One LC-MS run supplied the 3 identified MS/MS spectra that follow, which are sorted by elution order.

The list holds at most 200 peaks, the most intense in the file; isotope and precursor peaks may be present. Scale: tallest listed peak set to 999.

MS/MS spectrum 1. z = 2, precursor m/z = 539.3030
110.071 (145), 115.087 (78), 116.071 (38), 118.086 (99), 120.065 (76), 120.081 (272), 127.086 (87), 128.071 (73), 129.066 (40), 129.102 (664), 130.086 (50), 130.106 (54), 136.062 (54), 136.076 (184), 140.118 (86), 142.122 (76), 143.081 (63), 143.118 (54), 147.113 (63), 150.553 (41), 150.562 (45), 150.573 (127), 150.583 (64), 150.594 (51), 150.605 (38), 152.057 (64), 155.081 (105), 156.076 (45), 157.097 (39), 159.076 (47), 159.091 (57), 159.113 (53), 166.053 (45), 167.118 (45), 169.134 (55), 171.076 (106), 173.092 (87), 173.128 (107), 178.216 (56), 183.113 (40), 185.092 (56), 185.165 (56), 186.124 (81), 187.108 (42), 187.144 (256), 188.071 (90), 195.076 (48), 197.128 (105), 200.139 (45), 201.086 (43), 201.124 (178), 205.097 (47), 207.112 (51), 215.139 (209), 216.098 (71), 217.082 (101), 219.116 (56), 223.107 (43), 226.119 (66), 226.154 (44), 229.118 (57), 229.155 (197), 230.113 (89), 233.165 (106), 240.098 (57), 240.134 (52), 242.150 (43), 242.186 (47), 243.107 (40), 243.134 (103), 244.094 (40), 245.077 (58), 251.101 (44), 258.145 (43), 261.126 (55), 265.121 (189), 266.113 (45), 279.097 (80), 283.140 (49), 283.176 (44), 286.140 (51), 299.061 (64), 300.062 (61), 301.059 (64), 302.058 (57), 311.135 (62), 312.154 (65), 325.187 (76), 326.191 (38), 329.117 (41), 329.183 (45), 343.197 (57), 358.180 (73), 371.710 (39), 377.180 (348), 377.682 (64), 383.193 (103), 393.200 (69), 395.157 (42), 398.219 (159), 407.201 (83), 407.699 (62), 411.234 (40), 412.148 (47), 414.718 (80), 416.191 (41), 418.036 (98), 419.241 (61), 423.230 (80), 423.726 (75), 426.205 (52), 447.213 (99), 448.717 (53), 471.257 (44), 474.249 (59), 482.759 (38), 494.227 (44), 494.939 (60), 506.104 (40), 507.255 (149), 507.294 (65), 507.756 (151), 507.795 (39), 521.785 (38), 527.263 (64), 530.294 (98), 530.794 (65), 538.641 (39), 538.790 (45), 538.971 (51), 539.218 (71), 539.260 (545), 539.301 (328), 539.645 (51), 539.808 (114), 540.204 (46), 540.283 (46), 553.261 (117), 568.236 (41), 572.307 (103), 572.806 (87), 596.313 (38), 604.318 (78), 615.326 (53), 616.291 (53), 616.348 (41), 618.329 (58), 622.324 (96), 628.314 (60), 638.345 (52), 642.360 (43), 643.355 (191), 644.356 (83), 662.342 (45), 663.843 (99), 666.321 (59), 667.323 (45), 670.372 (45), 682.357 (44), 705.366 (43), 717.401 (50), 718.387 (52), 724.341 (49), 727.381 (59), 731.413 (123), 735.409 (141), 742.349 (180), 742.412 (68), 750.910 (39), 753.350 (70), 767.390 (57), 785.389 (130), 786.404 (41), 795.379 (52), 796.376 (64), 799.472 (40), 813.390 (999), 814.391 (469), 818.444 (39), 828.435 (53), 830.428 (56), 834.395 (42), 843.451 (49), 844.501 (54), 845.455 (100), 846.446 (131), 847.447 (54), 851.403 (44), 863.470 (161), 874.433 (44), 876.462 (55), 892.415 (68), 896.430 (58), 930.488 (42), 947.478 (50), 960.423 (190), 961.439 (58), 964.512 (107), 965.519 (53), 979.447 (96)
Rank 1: ITQLKM[+15.9949]LNT (prob. 0.99)
Modified residues: oxidation on M6
Molecular formula: C46H84N12O15S
Cleavages seen: 8 of 8
Protein: ATP synthase F(0) complex subunit 8 (MT-ATP8, P03928)
Position in protein: 23-31
Species: Homo sapiens
Labelled peaks: 120.065 y1; 187.144 a2; 197.128 b2-H2O; 215.139 b2; 216.098 y2-H2O; 217.082 y2-NH3; 325.187 b3-H2O; 326.191 b3-H2O+i; 329.183 y3-H2O; 343.197 b3; 423.230 y7-H2O²⁺; 423.726 y7-NH3²⁺; 471.257 b8-NH3²⁺; 474.249 y8-NH3²⁺; 482.759 y8²⁺; 494.227 y4; 530.294 prec-H2O²⁺; 530.794 prec-H2O²⁺+i; 539.301 prec²⁺; 604.318 y5-H2O; 622.324 y5; 717.401 y6-H2O; 718.387 y6-NH3; 731.413 b6; 735.409 y6; 799.472 y7-CH4SO; 844.501 b7; 845.455 y7-H2O; 846.446 y7-NH3; 847.447 y7-NH3+i; 863.470 y7; 947.478 y8-NH3; 964.512 y8; 965.519 y8+i
Another precursor seems to contribute: FLHETGGAM[+15.9949]V (2+), giving 118.086 y1; 265.121 y2; 398.219 b3; 527.263 b4; 742.349 b7; 813.390 b8; 960.423 b9

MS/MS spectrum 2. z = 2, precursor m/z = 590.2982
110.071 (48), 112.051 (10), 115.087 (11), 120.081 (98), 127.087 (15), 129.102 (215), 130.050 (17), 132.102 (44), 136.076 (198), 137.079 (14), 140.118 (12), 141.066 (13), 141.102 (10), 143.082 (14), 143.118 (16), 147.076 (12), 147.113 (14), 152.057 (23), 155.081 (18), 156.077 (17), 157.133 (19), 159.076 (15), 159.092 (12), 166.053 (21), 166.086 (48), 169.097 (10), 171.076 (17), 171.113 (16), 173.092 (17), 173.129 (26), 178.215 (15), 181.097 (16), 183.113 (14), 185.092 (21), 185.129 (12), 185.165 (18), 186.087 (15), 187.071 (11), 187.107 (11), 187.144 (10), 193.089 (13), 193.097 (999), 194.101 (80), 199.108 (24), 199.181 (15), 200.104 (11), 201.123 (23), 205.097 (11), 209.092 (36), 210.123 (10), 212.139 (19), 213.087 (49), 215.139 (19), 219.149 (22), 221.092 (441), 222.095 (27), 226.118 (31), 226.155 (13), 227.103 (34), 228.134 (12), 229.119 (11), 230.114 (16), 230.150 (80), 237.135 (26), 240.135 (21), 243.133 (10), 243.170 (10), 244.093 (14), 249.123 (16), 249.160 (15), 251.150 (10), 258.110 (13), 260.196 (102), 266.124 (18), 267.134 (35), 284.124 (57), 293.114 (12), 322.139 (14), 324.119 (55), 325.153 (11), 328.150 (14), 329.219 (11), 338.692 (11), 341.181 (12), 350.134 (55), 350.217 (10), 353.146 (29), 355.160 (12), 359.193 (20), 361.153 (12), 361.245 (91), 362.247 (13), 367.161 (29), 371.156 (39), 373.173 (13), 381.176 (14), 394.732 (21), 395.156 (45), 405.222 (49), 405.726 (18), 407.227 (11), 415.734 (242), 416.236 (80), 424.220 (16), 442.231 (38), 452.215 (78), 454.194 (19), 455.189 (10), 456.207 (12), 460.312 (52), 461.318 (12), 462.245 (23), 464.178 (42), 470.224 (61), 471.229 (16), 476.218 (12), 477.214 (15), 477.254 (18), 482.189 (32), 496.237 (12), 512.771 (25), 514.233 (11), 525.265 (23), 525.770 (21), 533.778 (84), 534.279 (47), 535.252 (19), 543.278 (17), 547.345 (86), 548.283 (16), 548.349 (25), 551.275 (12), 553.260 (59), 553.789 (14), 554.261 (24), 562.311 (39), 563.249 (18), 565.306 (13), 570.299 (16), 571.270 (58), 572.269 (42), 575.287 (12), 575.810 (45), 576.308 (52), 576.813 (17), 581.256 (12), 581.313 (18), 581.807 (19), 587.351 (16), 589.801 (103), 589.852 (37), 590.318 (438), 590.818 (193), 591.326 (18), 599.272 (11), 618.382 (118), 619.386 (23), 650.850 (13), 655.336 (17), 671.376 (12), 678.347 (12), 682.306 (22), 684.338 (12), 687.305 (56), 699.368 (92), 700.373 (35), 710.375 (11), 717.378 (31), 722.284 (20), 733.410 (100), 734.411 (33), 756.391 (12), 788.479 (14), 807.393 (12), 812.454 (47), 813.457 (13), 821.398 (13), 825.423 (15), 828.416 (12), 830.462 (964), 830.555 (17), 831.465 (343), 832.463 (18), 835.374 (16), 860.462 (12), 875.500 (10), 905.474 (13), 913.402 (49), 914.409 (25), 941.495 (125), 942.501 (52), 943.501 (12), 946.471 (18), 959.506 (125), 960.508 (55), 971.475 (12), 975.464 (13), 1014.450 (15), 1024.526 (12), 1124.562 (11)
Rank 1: GYEPDASVTKL (prob. 0.99)
Modified residues: none
Molecular formula: C52H82N12O19
Cleavages seen: 9 of 10
Protein: Ornithine transcarbamylase, mitochondrial (OTC, P00480)
Position in protein: 222-232
Species: Homo sapiens
Labelled peaks: 132.102 y1; 136.076 imm(Y); 137.079 imm(Y)+i; 141.066 AS-H2O internal; 159.076 AS internal; 169.097 SV-H2O internal; 173.129 VT-CO internal; 183.113 VT-H2O internal; 185.092 PD-CO internal; 187.071 DA internal; 187.107 SV internal; 193.097 a2; 194.101 a2+i; 199.108 EP-CO internal; 201.123 VT internal; 209.092 EP-H2O internal; 212.139 TK-H2O internal; 213.087 PD internal; 221.092 b2; 222.095 b2+i; 227.103 EP internal; 230.150 TK internal; 243.170 y2-NH3; 260.196 y2; 284.124 PDA internal; 293.114 YE internal; 322.139 a3; 329.219 VTK internal; 350.134 b3; 359.193 ASVT internal; 361.245 y3; 362.247 y3+i; 371.156 PDAS internal; 373.173 DASV internal; 415.734 y8²⁺; 416.236 y8²⁺+i; 460.312 y4; 461.318 y4+i; 470.224 PDASV internal; 471.229 PDASV internal+i; 547.345 y5; 548.349 y5+i; 571.270 PDASVT internal; 572.269 PDASVT internal+i; 618.382 y6; 619.386 y6+i; 733.410 y7; 734.411 y7+i; 812.454 y8-H2O; 813.457 y8-H2O+i; 830.462 y8; 831.465 y8+i; 832.463 y8+2i; 941.495 y9-H2O; 942.501 y9-H2O+i; 943.501 y9-H2O+2i; 959.506 y9; 960.508 y9+i

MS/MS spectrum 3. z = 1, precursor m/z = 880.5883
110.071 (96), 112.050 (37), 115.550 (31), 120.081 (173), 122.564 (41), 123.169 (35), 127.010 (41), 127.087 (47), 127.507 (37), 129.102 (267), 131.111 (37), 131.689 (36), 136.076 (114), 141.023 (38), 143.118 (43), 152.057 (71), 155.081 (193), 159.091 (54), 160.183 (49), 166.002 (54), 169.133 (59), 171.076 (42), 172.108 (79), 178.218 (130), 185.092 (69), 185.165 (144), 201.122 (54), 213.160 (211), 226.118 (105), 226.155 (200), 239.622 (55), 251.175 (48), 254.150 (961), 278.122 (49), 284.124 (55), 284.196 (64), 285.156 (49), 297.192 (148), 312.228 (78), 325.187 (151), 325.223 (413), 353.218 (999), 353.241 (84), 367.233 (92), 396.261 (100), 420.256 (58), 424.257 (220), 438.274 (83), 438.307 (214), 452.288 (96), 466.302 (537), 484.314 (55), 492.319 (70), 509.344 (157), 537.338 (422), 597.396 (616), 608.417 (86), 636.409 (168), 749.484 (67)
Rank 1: VLAPGVVLI (prob. 0.99)
Modified residues: none
Molecular formula: C43H77N9O10
Cleavages seen: 6 of 8
Protein: Protein mono-ADP-ribosyltransferase PARP14 (PARP14, Q460N5)
Position in protein: 797-805
Species: Homo sapiens
Labelled peaks: 185.165 a2; 213.160 b2; 226.118 APG internal; 254.150 PGV internal; 284.196 b3; 312.228 VVL internal; 325.187 APGV internal; 353.218 PGVV internal; 420.256 b5-H2O; 438.274 b5; 466.302 PGVVL internal; 509.344 a6; 537.338 b6; 597.396 y6; 608.417 a7; 636.409 b7; 749.484 b8

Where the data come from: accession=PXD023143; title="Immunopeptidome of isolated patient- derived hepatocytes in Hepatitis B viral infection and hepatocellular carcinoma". Sample from Homo sapiens. HLA-I immunoprecipitation from isolated hepatocytes; peptides eluted with 0.15% TFA, 10 kDa filtered, C18/HLB desalted; nanoLC (50 cm C18, 2 h gradient) on Orbitrap Fusion Lumos, positive mode, DDA with HCD fragmentation. Conditions of this sample: extract: HLA-I bound peptides (immunoprecipitation). The spectra come from peptides that were not subjected to protease digestion. Run on Orbitrap Fusion Lumos, fragmented with HCD.